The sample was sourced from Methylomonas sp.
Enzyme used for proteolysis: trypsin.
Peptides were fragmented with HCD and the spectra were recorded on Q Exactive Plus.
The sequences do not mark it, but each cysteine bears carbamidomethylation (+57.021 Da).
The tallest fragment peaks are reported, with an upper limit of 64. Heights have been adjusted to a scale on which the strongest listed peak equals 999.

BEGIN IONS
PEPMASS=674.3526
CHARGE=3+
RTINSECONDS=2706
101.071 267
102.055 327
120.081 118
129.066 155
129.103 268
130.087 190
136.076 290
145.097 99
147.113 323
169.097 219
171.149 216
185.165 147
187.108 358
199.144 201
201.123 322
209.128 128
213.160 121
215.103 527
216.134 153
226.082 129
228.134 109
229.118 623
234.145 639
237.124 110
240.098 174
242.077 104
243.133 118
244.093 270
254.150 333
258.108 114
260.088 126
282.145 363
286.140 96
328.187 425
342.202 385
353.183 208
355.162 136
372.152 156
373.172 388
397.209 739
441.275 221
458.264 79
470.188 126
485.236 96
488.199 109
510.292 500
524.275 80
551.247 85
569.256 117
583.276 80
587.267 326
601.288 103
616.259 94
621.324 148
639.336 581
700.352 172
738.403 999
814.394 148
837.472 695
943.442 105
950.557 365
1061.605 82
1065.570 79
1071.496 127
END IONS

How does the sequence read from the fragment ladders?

Precursor m/z 674.3526 at 3+ works out to 2020.036 Da neutral mass.

Start at 19.018 (water plus a proton) and follow the y series from the C-terminus:
y1 147.113: +128.095 = K
y2 234.145: +87.032 = S
y3 397.209: +163.064 = Y
y4 510.292: +113.083 = L/I
y5 639.336: +129.044 = E
y6 738.403: +99.067 = V
y7 837.472: +99.069 = V
y8 950.557: +113.085 = L/I
Delta (MH+ - last y): 1070.49 = a gap (residues unknown)

Stepping through the b ions from the N-terminus, beginning from a proton (1.007):
b2 215.103: +214.096 = a gap that may be D + V (this step gives no order)
b3 328.187: +113.084 = L/I
b 587.267: +259.080 = a gap that may be C(+57.02) + V, or M + Q (this step gives no order)
b 700.352: +113.085 = L/I
b 814.394: +114.042 = N
b 943.442: +129.048 = E
b 1071.496: +128.054 = Q

From these steps alone: [214.096 Da]L[259.080 Da]LNEQLVVELYSK. Each L may be isoleucine.

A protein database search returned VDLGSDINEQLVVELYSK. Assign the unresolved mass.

VD weighs 214.095, for the gap of 214.096.
GSD weighs 259.080, for the gap of 259.080.
Calculated mass 2020.036 Da; observed 2020.036 Da.

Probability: 99%
Peak identities:
- y6, 738.40
- y3, 397.21
- y7, 837.47
- y2, 234.15
- internal DL, 229.12
- y5, 639.34
- b2, 215.10
- y4, 510.29
- b3, 328.19
- internal DLGS, 373.17
- internal VEL, 342.20
- y8, 950.56
- a2, 187.11
- imm. E, 102.06
- b6, 587.27
- y1, 147.11
- internal DL-CO, 201.12
- imm. Y, 136.08
- internal NE, 244.09
- y1-H2O, 129.10
- imm. Q, 101.07
- internal VV-CO, 171.15
- internal VV, 199.14
- y1-NH3, 130.09
- internal EQ-H2O, 240.10
- b7, 700.35
- internal NEQ, 372.15
- y2-H2O, 216.13
- b8, 814.39
- y5-H2O, 621.32
- internal LV-CO, 185.17
- internal NE-H2O, 226.08
- b10, 1071.50
- internal GSD, 260.09
- internal LV, 213.16
- internal EL, 243.13
- b6-H2O, 569.26
- internal EQ, 258.11
- internal IN, 228.13
- b9, 943.44
- internal GSD-H2O, 242.08
- internal INEQ, 485.24
- internal DLG, 286.14